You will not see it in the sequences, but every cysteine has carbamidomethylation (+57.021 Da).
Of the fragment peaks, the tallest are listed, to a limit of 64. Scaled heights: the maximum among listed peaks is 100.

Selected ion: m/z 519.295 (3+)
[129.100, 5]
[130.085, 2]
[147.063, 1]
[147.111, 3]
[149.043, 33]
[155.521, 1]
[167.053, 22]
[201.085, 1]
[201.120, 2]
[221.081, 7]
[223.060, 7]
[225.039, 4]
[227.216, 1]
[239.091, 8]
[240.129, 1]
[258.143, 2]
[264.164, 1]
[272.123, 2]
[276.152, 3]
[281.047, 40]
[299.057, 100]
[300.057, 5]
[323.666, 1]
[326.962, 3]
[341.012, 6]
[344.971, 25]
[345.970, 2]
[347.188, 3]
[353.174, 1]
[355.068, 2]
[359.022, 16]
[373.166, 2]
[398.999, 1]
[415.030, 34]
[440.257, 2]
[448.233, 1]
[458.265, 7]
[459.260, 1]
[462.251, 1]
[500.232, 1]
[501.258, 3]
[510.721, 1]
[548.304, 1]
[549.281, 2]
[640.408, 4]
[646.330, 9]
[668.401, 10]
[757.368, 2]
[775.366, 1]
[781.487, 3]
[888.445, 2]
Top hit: RITSPLLEPSSVEK, good, 90%
Formula: C68H118N18O23
Fragment matches:
| m/z | ion |
|---|---|
| 147.111 | y1 |
| 276.152 | y2 |
| 462.251 | y4 |
| 549.281 | y5 |
| 646.330 | y6 |
| 323.666 | y6++ |
| 775.366 | y7 |
| 888.445 | y8 |
| 458.265 | b4 |
| 668.401 | b6 |
| 781.487 | b7 |
| 129.100 | y1-H2O |
| 130.085 | y1-NH3 |
| 258.143 | y2-H2O |
| 757.368 | y7-H2O |
| 440.257 | b4-H2O |
| 640.408 | a6 |

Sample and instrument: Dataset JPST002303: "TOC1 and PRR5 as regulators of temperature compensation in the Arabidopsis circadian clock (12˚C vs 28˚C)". The sample material stems from Arabidopsis thaliana. The proteins underwent trypsin digestion. Fragmentation by HCD; spectra measured on Orbitrap Exploris 480.